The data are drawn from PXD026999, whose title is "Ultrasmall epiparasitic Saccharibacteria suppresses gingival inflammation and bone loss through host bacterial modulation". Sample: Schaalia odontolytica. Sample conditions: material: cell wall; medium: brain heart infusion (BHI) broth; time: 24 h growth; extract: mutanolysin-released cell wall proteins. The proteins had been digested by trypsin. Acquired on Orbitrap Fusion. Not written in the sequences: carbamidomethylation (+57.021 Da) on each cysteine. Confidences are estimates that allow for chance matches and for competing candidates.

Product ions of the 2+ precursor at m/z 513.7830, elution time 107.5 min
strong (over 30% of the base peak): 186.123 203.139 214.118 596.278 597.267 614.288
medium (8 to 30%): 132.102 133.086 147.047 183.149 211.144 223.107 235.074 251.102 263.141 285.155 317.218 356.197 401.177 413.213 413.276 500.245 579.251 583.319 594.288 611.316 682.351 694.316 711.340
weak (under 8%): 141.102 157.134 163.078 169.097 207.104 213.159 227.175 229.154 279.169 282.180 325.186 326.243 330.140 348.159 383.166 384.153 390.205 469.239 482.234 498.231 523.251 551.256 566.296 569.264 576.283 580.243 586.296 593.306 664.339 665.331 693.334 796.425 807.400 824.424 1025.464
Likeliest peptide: NVAAGSNPIAL 0.99
PTMs: none | Molecular formula: C44H75N13O15 | Mass error: +0.9 ppm | Explained intensity: 59% | Bonds covered: 8 of 10 | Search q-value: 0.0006 | Precursor neutral mass: 1025.551 Da | Residues the ladder does not order: N1-V2, A4-G5
Fragment ions: 132.102 (y1+), 183.149 (int(PI-CO)), 186.123 (a2+), 203.139 (y2+), 211.144 (int(PI)), 214.118 (b2+), 282.180 (int(PIA)), 285.155 (b3+), 325.186 (int(NPI)), 330.140 (int(AGSN)), 413.213 (b5+), 413.276 (y4+), 482.234 (b6-H2O+), 500.245 (b6+), 586.296 (a7+), 596.278 (b7-H2O+), 597.267 (b7-NH3+), 614.288 (b7+), 693.334 (b8-H2O+), 694.316 (b8-NH3+), 711.340 (b8+), 796.425 (y9-NH3+), 807.400 (b9-NH3+), 824.424 (b9+)